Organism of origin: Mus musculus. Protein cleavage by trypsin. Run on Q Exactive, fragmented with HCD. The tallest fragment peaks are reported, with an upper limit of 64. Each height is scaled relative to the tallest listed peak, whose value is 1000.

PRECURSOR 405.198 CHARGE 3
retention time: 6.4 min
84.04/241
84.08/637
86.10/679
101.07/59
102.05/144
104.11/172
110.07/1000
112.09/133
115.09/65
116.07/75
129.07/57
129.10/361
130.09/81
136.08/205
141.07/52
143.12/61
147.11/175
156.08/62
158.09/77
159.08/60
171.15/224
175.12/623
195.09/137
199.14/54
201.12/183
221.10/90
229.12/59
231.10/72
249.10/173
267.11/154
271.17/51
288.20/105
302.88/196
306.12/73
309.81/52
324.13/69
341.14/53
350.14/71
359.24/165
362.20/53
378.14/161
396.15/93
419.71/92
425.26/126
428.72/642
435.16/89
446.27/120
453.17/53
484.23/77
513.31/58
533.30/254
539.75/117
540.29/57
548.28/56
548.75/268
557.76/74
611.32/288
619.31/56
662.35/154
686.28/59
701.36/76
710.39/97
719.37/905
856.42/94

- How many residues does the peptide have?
  11 amino acid residues.

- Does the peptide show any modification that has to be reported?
  No reportable modification.

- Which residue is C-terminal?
  It is arginine (R).

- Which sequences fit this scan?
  {"VEEHGESSALR": "99%"}

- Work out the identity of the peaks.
  84.04 -> imm. E-H2O, 86.10 -> imm. L/I, 102.05 -> imm. E, 110.07 -> imm. H, 112.09 -> imm. R-NH3, 141.07 -> SA-H2O internal, 158.09 -> y1-NH3, 159.08 -> SA internal, 175.12 -> y1, 195.09 -> HG internal, 201.12 -> a2, 229.12 -> b2, 249.10 -> EH-H2O internal, 267.11 -> EH internal, 271.17 -> y2-NH3, 288.20 -> y2, 306.12 -> EHG-H2O internal, 324.13 -> EHG internal, 341.14 -> b6++, 359.24 -> y3, 378.14 -> EEH-H2O internal, 396.15 -> EEH internal, 419.71 -> y8-H2O++, 428.72 -> y8++, 446.27 -> y4, 453.17 -> EEHG internal, 484.23 -> y9-H2O++, 533.30 -> y5, 548.75 -> y10-H2O++, 557.76 -> y10++, 662.35 -> y6, 701.36 -> y7-H2O, 719.37 -> y7, 856.42 -> y8

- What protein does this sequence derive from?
  Obscurin (Obscn, A2AAJ9), residues 159 to 169.

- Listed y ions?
  y1, y2, y3, y4, y5, y6, y7, y8 and y10.

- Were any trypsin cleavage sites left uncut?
  No, none.